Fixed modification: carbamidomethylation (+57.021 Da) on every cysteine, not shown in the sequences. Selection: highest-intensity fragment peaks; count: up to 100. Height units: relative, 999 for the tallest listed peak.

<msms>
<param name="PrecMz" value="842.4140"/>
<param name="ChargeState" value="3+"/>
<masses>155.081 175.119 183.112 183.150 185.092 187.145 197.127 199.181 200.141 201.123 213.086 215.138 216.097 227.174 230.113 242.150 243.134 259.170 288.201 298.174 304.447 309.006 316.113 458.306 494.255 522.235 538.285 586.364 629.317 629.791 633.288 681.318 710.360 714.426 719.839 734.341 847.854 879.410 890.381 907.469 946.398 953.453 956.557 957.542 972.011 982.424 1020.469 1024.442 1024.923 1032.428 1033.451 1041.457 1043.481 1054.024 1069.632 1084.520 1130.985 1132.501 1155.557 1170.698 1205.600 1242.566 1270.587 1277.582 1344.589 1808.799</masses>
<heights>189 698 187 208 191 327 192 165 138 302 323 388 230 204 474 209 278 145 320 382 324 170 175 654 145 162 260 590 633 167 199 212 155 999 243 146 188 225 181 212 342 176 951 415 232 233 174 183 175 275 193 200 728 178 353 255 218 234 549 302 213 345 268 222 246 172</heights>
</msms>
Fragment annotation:
  538.29 y4+
  1084.52 y8+
  1155.56 y9+
  1270.59 y10+
  681.32 b6+
  1043.48 b9+
  522.24 b9++
Ranked matches:
1. VHTVEDYQAIVDAEW[Trp->Kynurenin]NILYDK - 0.35
Neutral mass: 2524.220 Da

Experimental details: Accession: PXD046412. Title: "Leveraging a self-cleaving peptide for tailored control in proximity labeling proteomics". Source organism: Homo sapiens. The sample: material: cells; extract: streptavidin pull-down of biotinylated proteins. Digestion enzyme: trypsin. Instrument for these spectra: Q Exactive HF. Processing: isotope clusters collapsed and converted to charge 1; other peaks left as measured.